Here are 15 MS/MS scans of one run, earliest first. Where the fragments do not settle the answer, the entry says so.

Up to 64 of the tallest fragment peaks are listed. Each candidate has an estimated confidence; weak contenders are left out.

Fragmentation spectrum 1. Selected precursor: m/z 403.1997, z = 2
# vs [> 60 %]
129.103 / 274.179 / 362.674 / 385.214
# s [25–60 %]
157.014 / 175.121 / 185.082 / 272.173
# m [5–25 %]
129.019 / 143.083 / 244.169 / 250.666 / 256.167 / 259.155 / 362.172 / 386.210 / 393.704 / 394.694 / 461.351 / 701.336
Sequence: DIGVMDR [30%]
Annotation:
ion	m/z
b4	385.214
y1	175.121

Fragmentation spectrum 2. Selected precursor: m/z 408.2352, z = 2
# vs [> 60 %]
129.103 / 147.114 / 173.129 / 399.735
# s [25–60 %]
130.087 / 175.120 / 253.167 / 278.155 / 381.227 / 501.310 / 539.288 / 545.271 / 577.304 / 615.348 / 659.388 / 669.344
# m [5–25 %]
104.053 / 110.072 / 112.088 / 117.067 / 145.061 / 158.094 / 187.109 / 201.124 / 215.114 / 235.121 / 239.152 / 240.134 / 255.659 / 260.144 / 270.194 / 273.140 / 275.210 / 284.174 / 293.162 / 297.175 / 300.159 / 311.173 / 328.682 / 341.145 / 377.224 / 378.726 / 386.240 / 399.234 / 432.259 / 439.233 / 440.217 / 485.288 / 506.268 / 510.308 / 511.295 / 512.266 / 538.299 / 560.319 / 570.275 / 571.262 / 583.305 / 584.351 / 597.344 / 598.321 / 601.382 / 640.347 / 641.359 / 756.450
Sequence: SINPEKK [75%]
Annotation:
ion	m/z
y1-H2O	129.103
a2	173.129
y1	147.114
y5	615.348
y1-NH3	130.087
y4	501.310
b2	201.124
y5-NH3	598.321
precursor-H2O(2+)	399.234
y2	275.210
y3-H2O	386.240
y5-H2O	597.344
NPE internal	341.145
Likely also present: RVQTVGR/2 at m/z 408.25, with y1 175.120, y4 432.259, b4 485.288, y5 560.319, b5 584.351, y6 659.388

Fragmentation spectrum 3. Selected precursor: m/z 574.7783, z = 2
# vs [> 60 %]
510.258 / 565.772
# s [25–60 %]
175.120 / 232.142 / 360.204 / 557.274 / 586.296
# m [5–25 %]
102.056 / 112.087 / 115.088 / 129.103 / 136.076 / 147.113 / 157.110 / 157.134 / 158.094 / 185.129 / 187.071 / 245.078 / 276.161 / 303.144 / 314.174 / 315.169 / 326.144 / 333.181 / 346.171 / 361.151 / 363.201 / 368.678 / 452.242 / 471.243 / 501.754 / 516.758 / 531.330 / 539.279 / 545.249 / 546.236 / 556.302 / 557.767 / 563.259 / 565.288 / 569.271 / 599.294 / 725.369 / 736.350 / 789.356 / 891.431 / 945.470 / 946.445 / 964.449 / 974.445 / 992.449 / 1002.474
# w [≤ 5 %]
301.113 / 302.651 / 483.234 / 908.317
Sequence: EGGYRPEGQR [80%]
Annotation:
ion	m/z
precursor-H2O(2+)	565.772
y9(2+)	510.258
y5	586.296
y1	175.120
y3	360.204
b7	789.356
b9	974.445
y6-NH3	725.369
b5	563.259
y1-NH3	158.094
a9	946.445
b5-H2O	545.249
Imm-Y	136.076
y8-NH3	945.470
Imm-R-NH3	112.087
y5-NH3	569.271
y9-NH3	1002.474
b5-NH3	546.236
b2	187.071
y1-H2O	157.110
a1	102.056

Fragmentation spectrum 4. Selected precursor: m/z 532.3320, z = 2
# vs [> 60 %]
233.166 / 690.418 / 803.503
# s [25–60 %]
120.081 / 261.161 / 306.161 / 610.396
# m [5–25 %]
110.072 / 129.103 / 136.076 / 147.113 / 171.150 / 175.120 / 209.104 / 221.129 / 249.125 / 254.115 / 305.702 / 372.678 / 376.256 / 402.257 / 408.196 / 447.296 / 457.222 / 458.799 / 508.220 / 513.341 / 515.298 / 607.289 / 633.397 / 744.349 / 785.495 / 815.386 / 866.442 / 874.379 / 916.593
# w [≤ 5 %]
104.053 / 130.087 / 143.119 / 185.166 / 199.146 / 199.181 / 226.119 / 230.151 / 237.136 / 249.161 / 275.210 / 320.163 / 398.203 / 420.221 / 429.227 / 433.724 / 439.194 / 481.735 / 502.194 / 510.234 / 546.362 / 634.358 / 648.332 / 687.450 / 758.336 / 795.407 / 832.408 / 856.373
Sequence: FLEKLASKK [65%]
Annotation:
ion	m/z
y7	803.503
a2	233.166
Imm-F	120.081
b2	261.161
y1-H2O	129.103
y7(2+)	402.257
y8	916.593
y1	147.113
y8(2+)	458.799
y7-H2O	785.495
y1-NH3	130.087
y5	546.362
y2	275.210

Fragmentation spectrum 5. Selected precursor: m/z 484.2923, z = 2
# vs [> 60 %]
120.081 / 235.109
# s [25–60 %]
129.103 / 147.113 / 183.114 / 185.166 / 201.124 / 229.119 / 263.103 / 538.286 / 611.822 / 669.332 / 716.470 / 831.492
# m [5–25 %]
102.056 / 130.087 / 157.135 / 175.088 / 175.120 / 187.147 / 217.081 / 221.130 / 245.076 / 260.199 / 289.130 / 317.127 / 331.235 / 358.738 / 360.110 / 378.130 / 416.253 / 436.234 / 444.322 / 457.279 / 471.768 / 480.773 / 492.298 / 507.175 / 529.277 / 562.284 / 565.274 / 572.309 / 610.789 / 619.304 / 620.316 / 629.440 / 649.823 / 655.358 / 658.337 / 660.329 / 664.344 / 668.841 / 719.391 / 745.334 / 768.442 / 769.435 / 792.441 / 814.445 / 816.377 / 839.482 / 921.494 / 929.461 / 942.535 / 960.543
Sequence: KALYGLFR [90%]
Modifications: none
Annotation:
ion	m/z
Imm-F	120.081
b2-NH3	183.114
y7	839.482
y6	768.442
y1	175.120
y5	655.358
y4	492.298
Likely also present: LDFDEDSGKIALK/3 at m/z 484.26, with y1 147.113, b2 229.119, y2 260.199, y3 331.235, y4 444.322, y6 629.440, y7 716.470, y8 831.492, y9 960.543

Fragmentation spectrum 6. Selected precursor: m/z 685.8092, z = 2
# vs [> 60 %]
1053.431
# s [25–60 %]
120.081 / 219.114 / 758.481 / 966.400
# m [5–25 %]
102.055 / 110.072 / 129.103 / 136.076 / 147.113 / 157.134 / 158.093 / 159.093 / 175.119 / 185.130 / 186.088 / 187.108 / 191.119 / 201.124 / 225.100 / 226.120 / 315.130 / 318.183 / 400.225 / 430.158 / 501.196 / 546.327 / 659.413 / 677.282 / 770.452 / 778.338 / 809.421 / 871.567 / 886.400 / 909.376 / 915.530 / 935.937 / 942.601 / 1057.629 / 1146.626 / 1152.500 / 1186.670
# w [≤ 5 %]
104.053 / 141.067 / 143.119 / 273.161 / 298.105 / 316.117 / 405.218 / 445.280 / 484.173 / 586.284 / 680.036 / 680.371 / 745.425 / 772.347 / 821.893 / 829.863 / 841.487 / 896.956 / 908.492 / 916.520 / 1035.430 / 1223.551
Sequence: unidentified

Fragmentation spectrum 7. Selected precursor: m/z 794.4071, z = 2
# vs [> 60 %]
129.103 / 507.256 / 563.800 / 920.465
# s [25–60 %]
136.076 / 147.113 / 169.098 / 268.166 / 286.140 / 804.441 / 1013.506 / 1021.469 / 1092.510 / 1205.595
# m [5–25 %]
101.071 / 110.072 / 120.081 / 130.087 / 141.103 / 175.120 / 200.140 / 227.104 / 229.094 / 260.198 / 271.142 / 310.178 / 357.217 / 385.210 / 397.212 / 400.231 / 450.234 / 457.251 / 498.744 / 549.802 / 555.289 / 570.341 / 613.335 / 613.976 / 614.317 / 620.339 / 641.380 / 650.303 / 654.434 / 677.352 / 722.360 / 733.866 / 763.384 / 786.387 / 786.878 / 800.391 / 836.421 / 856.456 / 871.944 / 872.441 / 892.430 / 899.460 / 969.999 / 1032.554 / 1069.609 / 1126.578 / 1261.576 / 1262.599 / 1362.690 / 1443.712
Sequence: unknown
Several fragments fit a peptide of similar m/z: RKDPSSEVNIIVPAVESGQESVKDGVFYK/4 at m/z 795.17, with y1 147.113, y2 310.178, b3 400.231, y5 613.335, b7 800.391, y7 856.456, b8 899.460, b9 1013.506, b10 1126.578, y13 1443.712

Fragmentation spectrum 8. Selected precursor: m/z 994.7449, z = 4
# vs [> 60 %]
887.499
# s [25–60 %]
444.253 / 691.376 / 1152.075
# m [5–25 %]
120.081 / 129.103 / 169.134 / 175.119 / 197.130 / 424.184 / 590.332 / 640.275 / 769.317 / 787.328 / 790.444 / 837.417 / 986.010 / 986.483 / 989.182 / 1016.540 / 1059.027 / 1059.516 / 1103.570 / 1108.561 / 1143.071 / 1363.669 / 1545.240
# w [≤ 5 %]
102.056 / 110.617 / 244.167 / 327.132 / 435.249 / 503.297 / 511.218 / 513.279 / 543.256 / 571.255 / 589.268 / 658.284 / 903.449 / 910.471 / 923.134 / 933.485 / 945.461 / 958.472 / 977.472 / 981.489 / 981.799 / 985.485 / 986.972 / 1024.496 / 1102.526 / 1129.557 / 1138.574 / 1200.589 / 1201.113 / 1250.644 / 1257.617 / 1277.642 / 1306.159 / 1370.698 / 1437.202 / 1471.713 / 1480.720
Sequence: no reliable match

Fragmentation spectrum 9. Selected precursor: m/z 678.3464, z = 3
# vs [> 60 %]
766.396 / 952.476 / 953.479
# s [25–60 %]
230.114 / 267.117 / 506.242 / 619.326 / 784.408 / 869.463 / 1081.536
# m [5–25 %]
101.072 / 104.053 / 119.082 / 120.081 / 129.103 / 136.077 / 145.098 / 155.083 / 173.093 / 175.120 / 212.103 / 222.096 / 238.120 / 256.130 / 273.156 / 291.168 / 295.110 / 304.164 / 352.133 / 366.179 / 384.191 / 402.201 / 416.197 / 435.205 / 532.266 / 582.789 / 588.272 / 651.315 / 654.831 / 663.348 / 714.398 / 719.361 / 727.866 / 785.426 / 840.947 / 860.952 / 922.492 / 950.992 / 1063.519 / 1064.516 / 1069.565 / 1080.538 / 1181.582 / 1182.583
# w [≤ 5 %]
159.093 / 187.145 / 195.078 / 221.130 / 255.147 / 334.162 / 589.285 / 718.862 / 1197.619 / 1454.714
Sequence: unidentified
Several fragments fit a peptide of similar m/z: ATTQWFIAMER/2 at m/z 677.34, with b2 173.093, y1 175.120, y2 304.164, b4 402.201, y3 435.205, y4 506.242, y5 619.326, y6 766.396, y7 952.476, y9 1181.582

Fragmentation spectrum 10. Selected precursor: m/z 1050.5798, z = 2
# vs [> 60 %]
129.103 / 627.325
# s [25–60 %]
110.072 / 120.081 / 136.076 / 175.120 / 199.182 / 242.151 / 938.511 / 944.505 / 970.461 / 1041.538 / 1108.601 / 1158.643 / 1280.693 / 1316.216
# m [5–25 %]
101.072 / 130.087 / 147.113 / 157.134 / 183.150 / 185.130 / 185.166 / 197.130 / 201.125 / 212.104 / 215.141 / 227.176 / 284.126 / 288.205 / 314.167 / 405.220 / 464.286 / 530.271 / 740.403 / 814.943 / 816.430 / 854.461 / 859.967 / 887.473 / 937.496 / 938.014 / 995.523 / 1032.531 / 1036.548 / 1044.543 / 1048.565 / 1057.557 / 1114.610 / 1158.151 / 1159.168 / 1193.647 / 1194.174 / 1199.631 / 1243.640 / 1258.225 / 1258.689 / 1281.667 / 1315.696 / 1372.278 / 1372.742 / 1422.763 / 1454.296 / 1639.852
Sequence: no reliable match

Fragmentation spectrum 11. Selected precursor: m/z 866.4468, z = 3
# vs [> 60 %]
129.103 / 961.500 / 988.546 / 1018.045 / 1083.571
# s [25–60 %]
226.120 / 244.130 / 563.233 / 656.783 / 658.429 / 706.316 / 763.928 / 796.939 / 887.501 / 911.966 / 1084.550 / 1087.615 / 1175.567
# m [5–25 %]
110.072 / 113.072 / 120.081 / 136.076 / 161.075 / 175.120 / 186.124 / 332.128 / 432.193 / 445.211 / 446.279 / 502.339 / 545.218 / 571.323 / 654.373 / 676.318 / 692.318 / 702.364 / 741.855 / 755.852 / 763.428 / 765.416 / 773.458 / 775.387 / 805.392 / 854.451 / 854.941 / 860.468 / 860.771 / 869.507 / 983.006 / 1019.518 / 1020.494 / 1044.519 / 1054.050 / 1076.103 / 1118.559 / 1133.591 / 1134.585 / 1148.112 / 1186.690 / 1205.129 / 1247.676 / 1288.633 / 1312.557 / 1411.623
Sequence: not identified

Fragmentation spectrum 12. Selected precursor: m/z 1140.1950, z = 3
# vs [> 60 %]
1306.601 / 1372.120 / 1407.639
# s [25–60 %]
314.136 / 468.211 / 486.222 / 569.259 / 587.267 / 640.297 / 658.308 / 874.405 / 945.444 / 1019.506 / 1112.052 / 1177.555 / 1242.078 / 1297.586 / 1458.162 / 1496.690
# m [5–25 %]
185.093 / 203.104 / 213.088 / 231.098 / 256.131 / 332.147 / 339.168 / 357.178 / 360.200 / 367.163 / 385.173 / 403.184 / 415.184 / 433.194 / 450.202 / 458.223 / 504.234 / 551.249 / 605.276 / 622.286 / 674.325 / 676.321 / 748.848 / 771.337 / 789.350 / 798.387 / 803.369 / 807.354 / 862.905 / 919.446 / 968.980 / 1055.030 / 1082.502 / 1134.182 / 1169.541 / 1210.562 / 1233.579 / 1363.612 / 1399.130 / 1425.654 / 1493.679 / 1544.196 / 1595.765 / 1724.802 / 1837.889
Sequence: not identified

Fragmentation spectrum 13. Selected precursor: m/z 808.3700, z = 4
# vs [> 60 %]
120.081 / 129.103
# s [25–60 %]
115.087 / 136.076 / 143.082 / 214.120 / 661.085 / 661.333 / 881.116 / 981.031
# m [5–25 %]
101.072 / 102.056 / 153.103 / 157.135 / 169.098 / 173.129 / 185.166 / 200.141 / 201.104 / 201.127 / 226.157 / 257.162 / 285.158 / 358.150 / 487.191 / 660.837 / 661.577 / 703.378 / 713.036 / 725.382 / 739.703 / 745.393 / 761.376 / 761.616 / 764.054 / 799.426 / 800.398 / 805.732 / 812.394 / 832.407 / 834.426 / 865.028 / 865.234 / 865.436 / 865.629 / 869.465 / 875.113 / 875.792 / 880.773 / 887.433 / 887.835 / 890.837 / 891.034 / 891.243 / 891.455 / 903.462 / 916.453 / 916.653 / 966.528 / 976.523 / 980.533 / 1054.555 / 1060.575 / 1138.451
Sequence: not identified

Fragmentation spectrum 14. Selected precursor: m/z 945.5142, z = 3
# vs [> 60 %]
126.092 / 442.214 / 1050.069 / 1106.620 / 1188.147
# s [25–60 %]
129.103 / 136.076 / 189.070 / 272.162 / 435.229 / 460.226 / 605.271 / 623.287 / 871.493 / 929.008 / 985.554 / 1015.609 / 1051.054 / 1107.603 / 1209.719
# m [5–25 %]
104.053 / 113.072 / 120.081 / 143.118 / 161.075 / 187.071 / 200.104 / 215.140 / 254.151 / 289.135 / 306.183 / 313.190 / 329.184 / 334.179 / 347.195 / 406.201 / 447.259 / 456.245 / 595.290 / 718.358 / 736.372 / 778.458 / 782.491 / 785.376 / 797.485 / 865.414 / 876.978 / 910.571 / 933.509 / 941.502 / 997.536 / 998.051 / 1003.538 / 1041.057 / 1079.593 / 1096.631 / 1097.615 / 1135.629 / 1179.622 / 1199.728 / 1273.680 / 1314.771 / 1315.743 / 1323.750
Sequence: GMTK(+42.01)YIELDGEGAIDAIKDKLLAQLS [90%]
Modifications: acetylation on K4
Annotation:
ion	m/z
Imm-K(ac)-NH3	126.092
y21(2+)	1106.620
y20(2+)	1050.069
y22(2+)	1188.147
b4-H2O	442.214
TK(+42.01) internal	272.162
y19(2+)	985.554
y17(2+)	871.493
b5	623.287
y18(2+)	929.008
Imm-Y	136.076
y9	1015.609
b2	189.070
b4	460.226
TK(+42.01)Y internal	435.229
b5-H2O	605.271
a2	161.075
TK(+42.01)-H2O internal	254.151
b6-H2O	718.358
y12	1314.771
y3-H2O	329.184
K(+42.01)Y internal	334.179
AQ internal	200.104
LAQ internal	313.190
YIE internal	406.201
a5	595.290
y15(2+)	778.458
y20-H2O(2+)	1041.057
b6	736.372
y22-NH3(2+)	1179.622
K(+42.01)Y-CO internal	306.183
y21-H2O(2+)	1097.615
K(+42.01)YI internal	447.259
y11	1199.728
b7	865.414
Imm-K(ac)	143.118
y3	347.195
Imm-M	104.053
GE internal	187.071

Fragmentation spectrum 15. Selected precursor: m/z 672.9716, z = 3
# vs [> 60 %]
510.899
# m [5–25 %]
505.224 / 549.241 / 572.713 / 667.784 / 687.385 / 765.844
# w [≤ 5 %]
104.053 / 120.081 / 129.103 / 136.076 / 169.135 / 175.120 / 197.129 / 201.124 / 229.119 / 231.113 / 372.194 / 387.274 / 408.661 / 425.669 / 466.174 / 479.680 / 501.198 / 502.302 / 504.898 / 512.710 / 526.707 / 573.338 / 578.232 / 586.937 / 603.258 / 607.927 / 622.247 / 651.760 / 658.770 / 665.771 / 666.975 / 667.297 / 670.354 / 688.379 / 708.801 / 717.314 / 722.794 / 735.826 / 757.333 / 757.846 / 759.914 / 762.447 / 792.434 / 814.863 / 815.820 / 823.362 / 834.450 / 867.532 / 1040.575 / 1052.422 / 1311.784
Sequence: none found

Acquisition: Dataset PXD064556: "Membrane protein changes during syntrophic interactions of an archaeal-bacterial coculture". Organisms in this study: Nitratidesulfovibrio vulgaris str. Hildenborough and Methanococcus maripaludis S2. Stationary-phase cells pelleted, washed, sonicated in Tris; 100 µg protein reduced, alkylated and trypsin-digested by protein aggregation capture; peptides analysed by EASY nanoLC1000 with Orbitrap Exploris 480 MS/MS, label-free. Conditions of this sample: material: whole cells; medium: CCMA medium, anaerobic, 37 °C; time: stationary phase. Enzymatic digestion was performed using trypsin. Instrument: Orbitrap Exploris 480; fragmentation: HCD.